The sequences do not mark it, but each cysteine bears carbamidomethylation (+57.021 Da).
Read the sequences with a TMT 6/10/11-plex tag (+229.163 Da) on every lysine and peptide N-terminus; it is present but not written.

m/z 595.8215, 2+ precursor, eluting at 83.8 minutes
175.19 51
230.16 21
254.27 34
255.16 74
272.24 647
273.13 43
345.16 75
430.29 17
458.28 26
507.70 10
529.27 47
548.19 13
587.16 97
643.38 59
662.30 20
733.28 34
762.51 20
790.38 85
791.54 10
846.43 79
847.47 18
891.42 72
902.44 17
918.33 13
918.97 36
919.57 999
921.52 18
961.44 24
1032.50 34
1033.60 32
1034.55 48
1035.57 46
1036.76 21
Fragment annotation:
y1	175.19
y2	272.24
y5	662.30
y6	733.28
y7	846.43
b1	345.16
b2	458.28
b3	529.27
b4	643.38
b5	790.38
b6	919.57
y2-H2O	254.27
y2-NH3	255.16
b6-NH3	902.44
a2	430.29
a6	891.42
b5 isotope	791.54
y7 isotope	847.47
Assignment: DLANFEPR
Match confidence: 99%
Other possibilities: none found
Molecular formula: C50[13C]4H84N13[15N]O16
Theoretical neutral mass: 1189.6294 Da
Matched intensity: 83%
Bond coverage: 7 of 7
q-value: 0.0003
Protein: Clathrin heavy chain (PAPYR_10260, A0ABQ8U846)
Measured neutral mass: 1189.628 Da
Residues the ladder does not order: none

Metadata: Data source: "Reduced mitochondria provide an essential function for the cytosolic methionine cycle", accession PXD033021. The biological source of the sample is Paratrimastix pyriformis. Digestion protease: trypsin. MS instrument: Orbitrap Fusion | fragmentation: CID. Fragment m/z values are accurate only to about 0.5.